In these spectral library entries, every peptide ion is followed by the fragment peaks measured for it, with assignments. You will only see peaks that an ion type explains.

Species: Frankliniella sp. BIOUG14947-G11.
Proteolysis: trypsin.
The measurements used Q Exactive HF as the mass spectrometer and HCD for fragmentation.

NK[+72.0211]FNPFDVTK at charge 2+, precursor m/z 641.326
120.081	120	immonium F
129.102	96	y1-H2O
130.086	36	y1-NH3
147.113	129	y1
173.128	73	internal VT-CO
201.123	42	internal VT
234.123	34	internal FN-CO
248.161	148	y2
262.118	53	internal FN
287.171	27	a2
298.139	110	b2-NH3
315.166	896	b2
347.229	96	y3
360.155	125	internal PFD
445.208	58	b3-NH3
459.222	76	internal PFDV
462.229	249	b3
474.197	59	internal NPFD
560.272	37	internal PFDVT
576.276	66	b4
584.306	47	y9^2+
609.319	30	y5
688.366	49	y6-H2O
706.376	700	y6
802.409	33	y7-H2O
803.389	65	y7-NH3
820.420	463	y7
967.487	999	y8
Assignment confidence: 90%